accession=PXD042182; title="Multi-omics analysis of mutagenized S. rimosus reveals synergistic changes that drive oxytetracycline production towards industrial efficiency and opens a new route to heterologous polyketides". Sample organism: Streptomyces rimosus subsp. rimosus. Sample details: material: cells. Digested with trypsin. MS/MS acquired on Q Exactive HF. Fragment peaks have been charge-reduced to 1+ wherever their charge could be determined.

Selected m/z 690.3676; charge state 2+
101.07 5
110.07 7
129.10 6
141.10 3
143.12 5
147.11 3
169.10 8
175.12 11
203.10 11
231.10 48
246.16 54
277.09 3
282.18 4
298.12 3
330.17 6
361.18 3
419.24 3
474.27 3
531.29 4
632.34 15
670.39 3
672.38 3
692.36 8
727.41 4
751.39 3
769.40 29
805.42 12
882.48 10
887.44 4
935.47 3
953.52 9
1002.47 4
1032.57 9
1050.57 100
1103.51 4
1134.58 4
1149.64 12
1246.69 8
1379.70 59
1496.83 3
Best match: TEVPALHTVADAR 0.99
Formula: C59H98N18O20
Backbone bonds with an ion: 10 of 12
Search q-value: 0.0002
Species: Streptomyces rimosus
Order not shown by the fragments: T1-E2, V9-A10
Marked peaks:
- immonium H, 110.07
- PA-CO internal, 141.10
- PA internal, 169.10
- y1+, 175.12
- a2+, 203.10
- b2+, 231.10
- y2+, 246.16
- PAL internal, 282.18
- b3+, 330.17
- y3+, 361.18
- PALH internal, 419.24
- y5+, 531.29
- y6+, 632.34
- y7-H2O+, 751.39
- y7+, 769.40
- y8+, 882.48
- y9+, 953.52
- y10-H2O+, 1032.57
- y10+, 1050.57
- b11+, 1134.58
- y11+, 1149.64